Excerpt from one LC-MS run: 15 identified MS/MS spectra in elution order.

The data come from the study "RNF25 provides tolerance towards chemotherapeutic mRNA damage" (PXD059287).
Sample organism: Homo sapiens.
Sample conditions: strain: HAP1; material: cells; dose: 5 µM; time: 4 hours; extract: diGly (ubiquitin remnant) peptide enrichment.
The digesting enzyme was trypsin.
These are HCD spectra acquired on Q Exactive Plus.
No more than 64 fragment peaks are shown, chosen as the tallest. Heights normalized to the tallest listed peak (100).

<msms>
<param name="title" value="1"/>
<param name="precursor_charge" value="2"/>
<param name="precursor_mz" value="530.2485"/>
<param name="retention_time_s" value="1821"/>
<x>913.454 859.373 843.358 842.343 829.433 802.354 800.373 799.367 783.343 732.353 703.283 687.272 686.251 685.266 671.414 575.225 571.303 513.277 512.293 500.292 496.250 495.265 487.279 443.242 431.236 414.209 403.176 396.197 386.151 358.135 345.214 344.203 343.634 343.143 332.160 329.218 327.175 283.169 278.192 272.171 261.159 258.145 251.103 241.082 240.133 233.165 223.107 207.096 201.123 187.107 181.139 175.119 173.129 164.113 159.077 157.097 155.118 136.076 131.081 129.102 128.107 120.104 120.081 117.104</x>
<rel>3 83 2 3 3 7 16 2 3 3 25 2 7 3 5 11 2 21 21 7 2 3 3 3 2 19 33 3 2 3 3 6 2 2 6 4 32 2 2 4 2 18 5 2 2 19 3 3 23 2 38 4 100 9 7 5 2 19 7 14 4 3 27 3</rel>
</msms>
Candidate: TVGVQGDC[+125.0477]R (confidence 90%)
Fragment ions: internal-VG-CO (129.102); internal-VG (157.097); a2 (173.129); y1 (175.119); b2 (201.123); b3-H2O (240.133); b3 (258.145); y5-H2O(2+) (343.143); y5-NH3(2+) (343.634); y2-NH3 (386.151); y2 (403.176); y4 (575.225); y5-H2O (685.266); y5-NH3 (686.251); y5 (703.283); y6 (802.354); y7-NH3 (842.343); y7 (859.373)

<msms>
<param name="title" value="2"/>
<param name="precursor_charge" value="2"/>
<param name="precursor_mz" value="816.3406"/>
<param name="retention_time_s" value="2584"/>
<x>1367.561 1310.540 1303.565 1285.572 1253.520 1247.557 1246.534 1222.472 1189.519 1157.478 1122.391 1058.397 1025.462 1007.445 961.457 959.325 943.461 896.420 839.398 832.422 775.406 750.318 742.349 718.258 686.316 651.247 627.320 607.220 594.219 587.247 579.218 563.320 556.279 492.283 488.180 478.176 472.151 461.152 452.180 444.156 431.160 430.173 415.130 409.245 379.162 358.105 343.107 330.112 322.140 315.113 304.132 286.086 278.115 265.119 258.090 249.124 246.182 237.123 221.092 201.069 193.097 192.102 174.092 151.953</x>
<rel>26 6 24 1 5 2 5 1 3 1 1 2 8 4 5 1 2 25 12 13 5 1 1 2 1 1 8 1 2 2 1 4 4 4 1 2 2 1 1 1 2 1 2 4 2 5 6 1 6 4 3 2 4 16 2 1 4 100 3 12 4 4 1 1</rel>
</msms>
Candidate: TYGGC[+125.0477]EGPDAM[+15.9949]YVK (confidence 90%)
Fragment ions: internal-YG-CO (193.097); internal-YG (221.092); a2 (237.123); y2 (246.182); internal-GC[+125.0477]-CO (258.090); b2 (265.119); internal-YGG (278.115); internal-GC[+125.0477] (286.086); b3-H2O (304.132); b3 (322.140); internal-C[+125.0477]E-CO (330.112); internal-GGC[+125.0477] (343.107); internal-C[+125.0477]E (358.105); b4 (379.162); y3 (409.245); internal-GC[+125.0477]E (415.130); internal-PDAM[+15.9949] (431.160); internal-GGC[+125.0477]E (472.151); y4-CH4SO (492.283); y4 (556.279); y5-CH4SO (563.320); b5 (607.220); y5 (627.320); b6-H2O (718.258); y6 (742.349); y8-CH4SO (832.422); y7 (839.398); y8 (896.420); y9-H2O (1007.445); y9 (1025.462); b10-H2O (1058.397); y10-CH4SO (1189.519); y10 (1253.520); y12-CH4SO (1303.565); y11 (1310.540); y12 (1367.561)

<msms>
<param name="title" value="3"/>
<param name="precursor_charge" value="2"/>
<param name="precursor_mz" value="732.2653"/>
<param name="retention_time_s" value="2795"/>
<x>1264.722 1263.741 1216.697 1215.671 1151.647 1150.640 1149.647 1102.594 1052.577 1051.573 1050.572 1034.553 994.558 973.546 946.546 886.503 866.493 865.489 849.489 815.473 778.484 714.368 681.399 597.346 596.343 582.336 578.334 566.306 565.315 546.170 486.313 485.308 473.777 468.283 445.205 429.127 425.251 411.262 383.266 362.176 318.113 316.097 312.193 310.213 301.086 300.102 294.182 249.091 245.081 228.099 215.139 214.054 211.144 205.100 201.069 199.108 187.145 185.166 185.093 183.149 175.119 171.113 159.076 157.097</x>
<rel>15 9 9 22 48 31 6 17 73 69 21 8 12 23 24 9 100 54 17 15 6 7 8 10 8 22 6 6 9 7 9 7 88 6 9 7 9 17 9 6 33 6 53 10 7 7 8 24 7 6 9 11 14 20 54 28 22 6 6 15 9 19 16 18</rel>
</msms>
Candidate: GTSDK[+114.0429]C[+125.0477]SC[+125.0477]C[+125.0477]A (confidence 90%)
Fragment ions: b2 (159.076); b3-H2O (228.099); y2-H2O (300.102); y2 (318.113); y3 (546.170)

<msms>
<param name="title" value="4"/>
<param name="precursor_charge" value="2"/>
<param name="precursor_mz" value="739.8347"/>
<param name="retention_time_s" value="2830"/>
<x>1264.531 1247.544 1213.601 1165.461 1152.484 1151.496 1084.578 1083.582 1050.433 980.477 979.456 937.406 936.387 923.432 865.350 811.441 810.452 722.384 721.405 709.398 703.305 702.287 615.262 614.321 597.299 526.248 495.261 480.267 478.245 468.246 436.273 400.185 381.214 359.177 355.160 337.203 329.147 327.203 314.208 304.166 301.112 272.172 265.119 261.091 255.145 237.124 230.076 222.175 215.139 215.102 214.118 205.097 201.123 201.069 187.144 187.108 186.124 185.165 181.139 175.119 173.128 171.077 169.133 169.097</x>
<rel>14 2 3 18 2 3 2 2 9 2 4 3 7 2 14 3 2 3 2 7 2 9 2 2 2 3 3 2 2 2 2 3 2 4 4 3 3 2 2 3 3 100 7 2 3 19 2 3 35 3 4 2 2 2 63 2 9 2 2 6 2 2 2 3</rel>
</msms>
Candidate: TLVDNAYSC[+125.0477]DPR (confidence 90%)
Fragment ions: y1 (175.119); internal-VD-CO (187.108); a2 (187.144); internal-VD (215.102); b2 (215.139); internal-DN (230.076); y2-NH3 (255.145); y2 (272.172); b3 (314.208); internal-VDN (329.147); internal-VDNA (400.185); b5-NH3 (526.248); b6 (614.321); y4 (615.262); y5 (702.287); y6 (865.350); y7 (936.387); y8 (1050.433); y9 (1165.461); y10 (1264.531)

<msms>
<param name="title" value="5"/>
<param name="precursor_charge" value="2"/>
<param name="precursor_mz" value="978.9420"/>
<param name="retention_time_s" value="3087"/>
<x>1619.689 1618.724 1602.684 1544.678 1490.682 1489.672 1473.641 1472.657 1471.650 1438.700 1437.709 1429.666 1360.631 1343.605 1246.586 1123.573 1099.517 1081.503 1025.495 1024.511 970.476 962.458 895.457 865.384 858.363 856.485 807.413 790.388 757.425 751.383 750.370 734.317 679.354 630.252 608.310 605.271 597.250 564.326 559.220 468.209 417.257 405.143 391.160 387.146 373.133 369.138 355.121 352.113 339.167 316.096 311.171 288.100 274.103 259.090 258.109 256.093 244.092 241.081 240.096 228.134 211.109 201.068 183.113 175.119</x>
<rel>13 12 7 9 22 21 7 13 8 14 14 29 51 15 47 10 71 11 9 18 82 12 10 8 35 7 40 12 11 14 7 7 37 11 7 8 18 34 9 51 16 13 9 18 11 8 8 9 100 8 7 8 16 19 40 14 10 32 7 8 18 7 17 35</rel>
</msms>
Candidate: [-17.0265]-QVQEENFEYQDFK[+114.0429]R (confidence 99%)
Calculated mass: 1955.8650 Da
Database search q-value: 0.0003
Fragment ions: y1 (175.119); a2 (183.113); b2 (211.109); internal-VQ (228.134); internal-QE-H2O (240.096); internal-EN (244.092); internal-QE (258.109); a3 (311.171); b3 (339.167); internal-EEN (373.133); internal-ENF (391.160); y2 (417.257); b4 (468.209); y3 (564.326); b5 (597.250); y4 (679.354); y5-NH3 (790.388); y5 (807.413); b7 (858.363); y12-NH3(2+) (865.384); y6 (970.476); y7-H2O (1081.503); y7 (1099.517); y8 (1246.586); y9-NH3 (1343.605); y9 (1360.631); y10-H2O (1471.650); y10-NH3 (1472.657); y10 (1489.672); y10 13C (1490.682); y11 (1618.724)

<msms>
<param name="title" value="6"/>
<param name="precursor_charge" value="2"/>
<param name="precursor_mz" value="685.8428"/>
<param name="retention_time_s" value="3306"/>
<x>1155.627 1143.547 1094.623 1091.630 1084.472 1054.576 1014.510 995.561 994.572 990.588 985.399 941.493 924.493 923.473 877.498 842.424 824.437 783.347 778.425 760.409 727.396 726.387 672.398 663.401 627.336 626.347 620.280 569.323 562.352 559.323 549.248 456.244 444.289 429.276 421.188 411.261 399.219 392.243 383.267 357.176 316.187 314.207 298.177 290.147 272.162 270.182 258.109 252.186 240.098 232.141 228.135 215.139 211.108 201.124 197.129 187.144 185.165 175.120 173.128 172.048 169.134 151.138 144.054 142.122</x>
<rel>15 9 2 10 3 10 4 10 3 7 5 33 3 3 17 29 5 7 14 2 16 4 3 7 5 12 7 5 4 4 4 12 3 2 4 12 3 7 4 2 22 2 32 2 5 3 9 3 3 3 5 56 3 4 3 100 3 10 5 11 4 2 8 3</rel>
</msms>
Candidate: VQENC[+125.0477]IDLVGR (confidence 90%)
Fragment ions: y1 (175.120); b2-NH3 (211.108); b2 (228.135); y2 (232.141); b3 (357.176); y4 (444.289); y5 (559.323); y6 (672.398); y8 (1014.510); y9 (1143.547)

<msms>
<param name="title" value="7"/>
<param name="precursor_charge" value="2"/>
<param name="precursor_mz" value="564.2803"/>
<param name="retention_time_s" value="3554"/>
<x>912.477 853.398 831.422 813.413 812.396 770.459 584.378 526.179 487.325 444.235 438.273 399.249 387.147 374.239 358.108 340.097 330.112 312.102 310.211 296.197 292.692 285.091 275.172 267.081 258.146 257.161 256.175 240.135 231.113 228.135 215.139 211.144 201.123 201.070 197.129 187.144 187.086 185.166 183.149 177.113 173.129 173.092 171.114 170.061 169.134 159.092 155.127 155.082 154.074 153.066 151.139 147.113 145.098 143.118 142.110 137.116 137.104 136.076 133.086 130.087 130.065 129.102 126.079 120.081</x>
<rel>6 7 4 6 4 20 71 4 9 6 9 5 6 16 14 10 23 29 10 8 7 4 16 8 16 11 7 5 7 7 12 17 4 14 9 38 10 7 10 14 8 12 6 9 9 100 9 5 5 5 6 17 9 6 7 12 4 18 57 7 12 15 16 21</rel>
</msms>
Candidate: EC[+125.0477]WPLVQK (confidence 90%)
Fragment ions: y1-H2O (129.102); y1-NH3 (130.087); y1 (147.113); Imm-W (159.092); y2-H2O (257.161); y2-NH3 (258.146); y2 (275.172); y5(2+) (292.692); internal-PLV (310.211); a2 (330.112); b2-H2O (340.097); b2 (358.108); y3 (374.239); internal-PLVQ (438.273); y4 (487.325); b3-H2O (526.179); y5 (584.378); y6 (770.459); b6 (853.398)

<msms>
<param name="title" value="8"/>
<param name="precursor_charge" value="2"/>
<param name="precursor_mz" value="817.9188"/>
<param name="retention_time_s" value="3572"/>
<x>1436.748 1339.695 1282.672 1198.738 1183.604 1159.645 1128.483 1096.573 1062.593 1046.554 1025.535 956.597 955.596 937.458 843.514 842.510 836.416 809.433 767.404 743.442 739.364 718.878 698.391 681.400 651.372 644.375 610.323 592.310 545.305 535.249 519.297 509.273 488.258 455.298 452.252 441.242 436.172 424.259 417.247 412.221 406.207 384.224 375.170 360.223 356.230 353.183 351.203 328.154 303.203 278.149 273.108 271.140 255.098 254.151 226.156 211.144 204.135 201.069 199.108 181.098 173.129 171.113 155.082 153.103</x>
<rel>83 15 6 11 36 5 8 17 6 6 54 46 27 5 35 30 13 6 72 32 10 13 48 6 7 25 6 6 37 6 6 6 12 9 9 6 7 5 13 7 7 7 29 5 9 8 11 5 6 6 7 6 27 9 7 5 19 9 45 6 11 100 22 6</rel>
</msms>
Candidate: TPPGVSAPTEPLLC[+125.0477]K (confidence 90%)
Fragment ions: internal-PG (155.082); a2 (171.113); b2-H2O (181.098); b2 (199.108); internal-PL (211.144); internal-PGV (254.151); b3-H2O (278.149); internal-PTE (328.154); internal-PPGV (351.203); b4 (353.183); y2 (375.170); internal-PGVSA (412.221); a5 (424.259); b5 (452.252); y3 (488.258); internal-PPGVSA (509.273); y10(2+) (592.310); b7 (610.323); internal-PTEPLL (651.372); y5 (698.391); y13(2+) (718.878); y14(2+) (767.404); b10 (937.458); y8 (1025.535); y9 (1096.573); y10 (1183.604); y11 (1282.672); y12 (1339.695); y13 (1436.748)

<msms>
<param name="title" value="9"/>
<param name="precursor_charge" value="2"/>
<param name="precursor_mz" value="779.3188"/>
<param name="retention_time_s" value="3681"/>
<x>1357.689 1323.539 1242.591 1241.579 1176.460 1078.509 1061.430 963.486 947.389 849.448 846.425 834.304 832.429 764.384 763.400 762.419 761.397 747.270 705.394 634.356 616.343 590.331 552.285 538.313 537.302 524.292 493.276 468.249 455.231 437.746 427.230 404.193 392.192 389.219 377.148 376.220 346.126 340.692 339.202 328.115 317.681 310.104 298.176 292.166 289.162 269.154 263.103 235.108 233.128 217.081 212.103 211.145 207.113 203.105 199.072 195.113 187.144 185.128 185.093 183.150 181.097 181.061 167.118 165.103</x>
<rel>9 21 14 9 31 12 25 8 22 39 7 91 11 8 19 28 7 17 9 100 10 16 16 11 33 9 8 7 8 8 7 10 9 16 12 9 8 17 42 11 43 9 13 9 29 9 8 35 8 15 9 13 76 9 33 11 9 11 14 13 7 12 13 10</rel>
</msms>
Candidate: SFFDNISC[+125.0477]DDNR (confidence 90%)
Fragment ions: a2 (207.113); b2 (235.108); y2 (289.162); internal-FDN (377.148); y3 (404.193); y5 (747.270); y6 (834.304); y7 (947.389); y8 (1061.430); y9 (1176.460); y10 (1323.539)

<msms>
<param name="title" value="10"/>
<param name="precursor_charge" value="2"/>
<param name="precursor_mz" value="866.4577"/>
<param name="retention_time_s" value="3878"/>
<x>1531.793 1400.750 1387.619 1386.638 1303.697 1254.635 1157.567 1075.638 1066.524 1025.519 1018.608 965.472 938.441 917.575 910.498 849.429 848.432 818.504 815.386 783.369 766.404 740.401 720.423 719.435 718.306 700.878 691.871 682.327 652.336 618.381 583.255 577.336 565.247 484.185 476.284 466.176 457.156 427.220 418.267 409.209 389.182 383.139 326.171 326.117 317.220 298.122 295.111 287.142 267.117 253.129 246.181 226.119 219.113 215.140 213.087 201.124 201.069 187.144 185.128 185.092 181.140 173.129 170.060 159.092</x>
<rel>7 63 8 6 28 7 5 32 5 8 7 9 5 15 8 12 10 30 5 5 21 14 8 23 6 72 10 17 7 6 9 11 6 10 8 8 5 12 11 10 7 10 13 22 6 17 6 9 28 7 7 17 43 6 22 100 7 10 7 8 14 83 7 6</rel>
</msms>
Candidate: TVMPC[+125.0477]GTVVTTVTAVK (confidence 90%)
Fragment ions: a2 (173.129); b2 (201.124); y2 (246.181); internal-PC[+125.0477]-CO (298.122); y3 (317.220); internal-PC[+125.0477] (326.117); internal-PC[+125.0477]G (383.139); y4 (418.267); internal-MPC[+125.0477] (457.156); internal-PC[+125.0477]GT (484.185); internal-PC[+125.0477]GTV (583.255); y6 (618.381); internal-PC[+125.0477]GTVV (682.327); y13-H2O(2+) (691.871); y13(2+) (700.878); y7 (719.435); y14(2+) (766.404); y8 (818.504); y9 (917.575); y10 (1018.608); y11 (1075.638); y12 (1303.697); y13 (1400.750); y14 (1531.793)

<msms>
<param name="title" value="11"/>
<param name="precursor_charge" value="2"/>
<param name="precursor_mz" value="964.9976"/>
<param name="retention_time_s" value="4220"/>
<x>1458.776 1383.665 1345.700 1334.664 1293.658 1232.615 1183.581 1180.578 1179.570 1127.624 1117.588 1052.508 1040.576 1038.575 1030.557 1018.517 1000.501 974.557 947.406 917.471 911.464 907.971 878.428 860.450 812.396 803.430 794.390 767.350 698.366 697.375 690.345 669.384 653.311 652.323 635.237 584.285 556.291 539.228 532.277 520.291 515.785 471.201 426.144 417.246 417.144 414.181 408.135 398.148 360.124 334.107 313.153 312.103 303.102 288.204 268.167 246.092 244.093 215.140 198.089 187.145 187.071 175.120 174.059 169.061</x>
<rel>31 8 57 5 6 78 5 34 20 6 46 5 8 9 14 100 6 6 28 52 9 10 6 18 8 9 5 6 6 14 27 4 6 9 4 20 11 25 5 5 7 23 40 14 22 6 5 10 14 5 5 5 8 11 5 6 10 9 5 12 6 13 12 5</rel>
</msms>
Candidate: C[+125.0477]K[+114.0429]LLDVTGGLGTDELR (confidence 90%)
Fragment ions: y1 (175.120); y2 (288.204); y3 (417.246); b2 (471.201); y4 (532.277); a3 (556.291); b3 (584.285); y6 (690.345); b4 (697.375); b5-H2O (794.390); y7 (803.430); b5 (812.396); y8 (860.450); b6 (911.464); y9 (917.471); y10-H2O (1000.501); y10 (1018.517); b8-NH3 (1052.508); y11 (1117.588); y12 (1232.615); y13 (1345.700); y14 (1458.776)

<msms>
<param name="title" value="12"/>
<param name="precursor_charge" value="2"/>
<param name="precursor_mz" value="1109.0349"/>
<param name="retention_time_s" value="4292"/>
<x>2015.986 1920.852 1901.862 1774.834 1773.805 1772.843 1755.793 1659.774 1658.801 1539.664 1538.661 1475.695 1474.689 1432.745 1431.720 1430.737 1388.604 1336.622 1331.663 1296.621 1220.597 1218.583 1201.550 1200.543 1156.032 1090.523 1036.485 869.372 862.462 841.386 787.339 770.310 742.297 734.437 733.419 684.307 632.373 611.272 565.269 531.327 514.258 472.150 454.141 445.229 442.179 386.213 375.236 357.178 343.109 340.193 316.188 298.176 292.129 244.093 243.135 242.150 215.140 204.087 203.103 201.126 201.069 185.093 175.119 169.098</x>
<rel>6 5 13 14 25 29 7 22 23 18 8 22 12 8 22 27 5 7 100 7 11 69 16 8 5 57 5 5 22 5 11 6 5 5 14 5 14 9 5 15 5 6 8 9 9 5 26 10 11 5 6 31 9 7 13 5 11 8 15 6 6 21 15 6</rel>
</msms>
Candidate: TTLENC[+125.0477]VLQC[+125.0477]ETTGVTVR (confidence 90%)
Fragment ions: y1 (175.119); b2-H2O (185.093); internal-VT (201.126); b2 (203.103); internal-TL (215.140); internal-LQ (242.150); internal-LE (243.135); internal-EN (244.093); b3-H2O (298.176); b3 (316.188); internal-NC[+125.0477] (343.109); internal-LEN (357.178); y3 (375.236); internal-NC[+125.0477]V (442.179); b4 (445.229); internal-ENC[+125.0477]-H2O (454.141); internal-ENC[+125.0477] (472.150); y5 (531.327); y6 (632.373); y7 (733.419); b6-NH3 (770.310); b6 (787.339); y8 (862.462); b7-NH3 (869.372); y9 (1090.523); y10-NH3 (1201.550); y10 (1218.583); y11 (1331.663); y12 (1430.737); y13 (1658.801); y14-NH3 (1755.793); y14 (1772.843); y15 (1901.862)

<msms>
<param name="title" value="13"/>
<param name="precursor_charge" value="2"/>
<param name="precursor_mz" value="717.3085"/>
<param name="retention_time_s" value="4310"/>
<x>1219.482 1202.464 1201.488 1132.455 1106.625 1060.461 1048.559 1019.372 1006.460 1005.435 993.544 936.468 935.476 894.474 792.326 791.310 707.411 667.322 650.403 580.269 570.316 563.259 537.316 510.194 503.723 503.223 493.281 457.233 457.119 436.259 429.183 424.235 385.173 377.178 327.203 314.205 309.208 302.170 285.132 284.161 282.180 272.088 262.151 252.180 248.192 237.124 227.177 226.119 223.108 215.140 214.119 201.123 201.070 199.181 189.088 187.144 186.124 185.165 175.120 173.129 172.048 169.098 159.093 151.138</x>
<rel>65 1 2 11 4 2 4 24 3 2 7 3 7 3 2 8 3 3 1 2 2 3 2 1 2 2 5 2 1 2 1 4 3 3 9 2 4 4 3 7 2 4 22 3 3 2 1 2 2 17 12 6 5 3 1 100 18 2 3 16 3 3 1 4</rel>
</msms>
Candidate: TISLC[+125.0477]C[+125.0477]WDSR (confidence 90%)
Fragment ions: Imm-W (159.093); internal-IS-CO (173.129); y1 (175.120); a2 (187.144); internal-IS (201.123); b2 (215.140); y2 (262.151); b3-H2O (284.161); b3 (302.170); y3 (377.178); internal-SLC[+125.0477] (429.183); internal-C[+125.0477]C[+125.0477] (457.119); y6(2+) (510.194); y4 (563.259); y5 (791.310); y6 (1019.372); y7 (1132.455); y8-H2O (1201.488); y8-NH3 (1202.464); y8 (1219.482)

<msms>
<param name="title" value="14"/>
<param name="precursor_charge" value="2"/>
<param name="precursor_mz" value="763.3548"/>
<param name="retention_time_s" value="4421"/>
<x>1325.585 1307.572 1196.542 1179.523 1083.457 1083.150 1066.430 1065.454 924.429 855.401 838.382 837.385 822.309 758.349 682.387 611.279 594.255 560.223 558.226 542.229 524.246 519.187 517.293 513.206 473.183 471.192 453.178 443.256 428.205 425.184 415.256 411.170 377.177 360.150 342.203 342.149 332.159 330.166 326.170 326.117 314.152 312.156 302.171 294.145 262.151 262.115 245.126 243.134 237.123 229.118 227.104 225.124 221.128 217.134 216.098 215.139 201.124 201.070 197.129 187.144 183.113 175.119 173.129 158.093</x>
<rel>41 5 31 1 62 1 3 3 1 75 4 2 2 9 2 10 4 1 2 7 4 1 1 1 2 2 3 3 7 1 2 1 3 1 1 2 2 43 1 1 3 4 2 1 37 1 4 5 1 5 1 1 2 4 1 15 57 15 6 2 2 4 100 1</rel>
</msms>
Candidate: TVEIC[+125.0477]PFSFDSR (confidence 90%)
Fragment ions: y1-NH3 (158.093); a2 (173.129); y1 (175.119); b2-H2O (183.113); b2 (201.124); internal-EI-CO (215.139); internal-EI-H2O (225.124); internal-VE (229.118); internal-EI (243.134); y2-NH3 (245.126); y2 (262.151); a3 (302.171); b3-H2O (312.156); internal-IC[+125.0477]-CO (314.152); internal-C[+125.0477]P (326.117); b3 (330.166); internal-PFS (332.159); internal-IC[+125.0477] (342.149); internal-VEI (342.203); y3-NH3 (360.150); y3 (377.177); y7(2+) (428.205); internal-EIC[+125.0477]-H2O (453.178); internal-EIC[+125.0477] (471.192); internal-C[+125.0477]PF (473.183); y4 (524.246); y8(2+) (542.229); y5-NH3 (594.255); y5 (611.279); y6 (758.349); y7-H2O (837.385); y7 (855.401); y8-H2O (1065.454); y8-NH3 (1066.430); y8 (1083.457); y9-NH3 (1179.523); y9 (1196.542); y10-H2O (1307.572); y10 (1325.585)

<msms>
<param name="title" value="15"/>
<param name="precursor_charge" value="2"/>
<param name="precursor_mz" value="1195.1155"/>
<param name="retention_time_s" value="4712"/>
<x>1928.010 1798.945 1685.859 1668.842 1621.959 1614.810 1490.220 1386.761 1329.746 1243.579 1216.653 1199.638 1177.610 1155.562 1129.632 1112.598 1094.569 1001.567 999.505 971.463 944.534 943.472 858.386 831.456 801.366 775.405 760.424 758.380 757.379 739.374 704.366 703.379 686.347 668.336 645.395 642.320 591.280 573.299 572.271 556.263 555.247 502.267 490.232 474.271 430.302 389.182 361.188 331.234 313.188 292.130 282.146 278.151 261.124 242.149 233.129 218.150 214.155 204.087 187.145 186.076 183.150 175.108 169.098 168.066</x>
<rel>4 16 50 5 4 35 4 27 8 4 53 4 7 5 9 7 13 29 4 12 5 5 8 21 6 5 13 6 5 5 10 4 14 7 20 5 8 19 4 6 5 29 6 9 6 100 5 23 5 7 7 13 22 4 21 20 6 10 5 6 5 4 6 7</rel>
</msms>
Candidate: TTPYQIAC[+125.0477]GISQGLADNTVIAK (confidence 90%)
Fragment ions: a2 (175.108); internal-QI-CO (214.155); y2 (218.150); internal-PY-CO (233.129); internal-QI (242.149); internal-PY (261.124); b3-H2O (282.146); internal-YQ (292.130); internal-QIA (313.188); y3 (331.234); internal-PYQ (389.182); y4 (430.302); internal-TPYQ (490.232); internal-PYQI (502.267); b5 (591.280); y6 (645.395); b6-H2O (686.347); b6 (704.366); b7-H2O (757.379); b7-NH3 (758.380); y7 (760.424); b7 (775.405); internal-PYQIAC[+125.0477] (801.366); y8 (831.456); y9 (944.534); y10 (1001.567); y11-NH3 (1112.598); y11 (1129.632); b10-H2O (1155.562); y12-NH3 (1199.638); y12 (1216.653); b11-NH3 (1243.579); y13 (1329.746); y14 (1386.761); y15 (1614.810); y16-NH3 (1668.842); y16 (1685.859); y17 (1798.945)